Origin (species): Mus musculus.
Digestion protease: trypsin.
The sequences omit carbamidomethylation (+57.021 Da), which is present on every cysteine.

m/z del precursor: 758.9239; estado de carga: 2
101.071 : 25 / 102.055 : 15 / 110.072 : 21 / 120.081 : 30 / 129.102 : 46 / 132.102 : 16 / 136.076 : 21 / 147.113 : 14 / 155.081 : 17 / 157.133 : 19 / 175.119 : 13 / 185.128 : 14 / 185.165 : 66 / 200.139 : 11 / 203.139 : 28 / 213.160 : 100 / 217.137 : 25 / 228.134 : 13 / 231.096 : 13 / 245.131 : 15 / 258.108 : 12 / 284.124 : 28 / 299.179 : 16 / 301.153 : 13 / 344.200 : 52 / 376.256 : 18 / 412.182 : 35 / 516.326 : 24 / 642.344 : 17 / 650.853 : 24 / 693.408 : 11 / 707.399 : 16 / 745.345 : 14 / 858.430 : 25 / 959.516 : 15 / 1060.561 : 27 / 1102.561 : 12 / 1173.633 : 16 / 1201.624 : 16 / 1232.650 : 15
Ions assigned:
132.10	y(1) +I
203.14	y(2) +A
959.52	y(10)
1060.56	y(11) +T
213.16	b(2) +VI
344.20	b(3) +M
1201.62	b(12)
185.13	y(2)-18
185.17	a(2)
1173.63	a(12)
Putative peptide: VIMITGDNKGTAIAI (99%)
Molecular formula: C66H117N17O21S
Cleavages seen: 7 of 14
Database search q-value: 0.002
Protein: Sarcoplasmic/endoplasmic reticulum calcium ATPase 1 (Atp2a1, Q8R429)
Residues: 621-635
Peptide ends: one end was not made by the enzyme